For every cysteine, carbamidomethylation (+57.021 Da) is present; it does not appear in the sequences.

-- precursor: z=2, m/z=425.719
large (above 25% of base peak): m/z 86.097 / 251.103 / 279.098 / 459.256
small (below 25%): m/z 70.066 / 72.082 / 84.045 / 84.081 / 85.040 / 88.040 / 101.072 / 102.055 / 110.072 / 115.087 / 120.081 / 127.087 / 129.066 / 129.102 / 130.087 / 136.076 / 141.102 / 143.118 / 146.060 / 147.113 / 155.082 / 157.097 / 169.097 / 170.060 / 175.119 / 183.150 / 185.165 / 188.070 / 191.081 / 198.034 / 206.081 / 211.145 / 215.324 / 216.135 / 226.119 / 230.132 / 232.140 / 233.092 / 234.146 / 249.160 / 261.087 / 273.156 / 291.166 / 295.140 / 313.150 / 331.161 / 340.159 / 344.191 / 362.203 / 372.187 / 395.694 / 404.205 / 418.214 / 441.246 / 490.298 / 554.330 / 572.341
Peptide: DYLPAGSK - 0.99
PTMs: none; Molecular formula: C38H59N9O13; Calculated monoisotopic mass: 849.4232 Da; Intensity explained: 80%; Bond coverage: 6 of 7; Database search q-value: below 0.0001; Organism: Frankia alni; Observed mass: 849.423 Da; Order taken from the database: D1-Y2
Explained peaks: 70.066 [imm(P)], 84.081 [imm(K-NH3)], 86.097 [imm(L/I)], 88.040 [a1], 101.072 [int. AG-CO], 129.066 [int. AG], 129.102 [y1-H2O], 130.087 [y1-NH3], 136.076 [imm(Y)], 141.102 [int. PA-CO], 147.113 [y1], 169.097 [int. PA], 183.150 [int. LP-CO], 211.145 [int. LP], 216.135 [y2-H2O], 226.119 [int. PAG], 230.132 [y5^2], 234.146 [y2], 251.103 [a2], 261.087 [b2-H2O], 273.156 [y3-H2O], 279.098 [b2], 291.166 [y3], 313.150 [int. PAGS], 344.191 [y4-H2O], 362.203 [y4], 441.246 [y5-H2O], 459.256 [y5], 554.330 [y6-H2O], 572.341 [y6]

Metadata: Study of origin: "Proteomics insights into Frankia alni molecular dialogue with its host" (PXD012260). Taxon: Frankia alni ACN14a. Conditions of this sample: strain: ACN14a. Digestion enzyme: trypsin. The measurements were made on Q Exactive.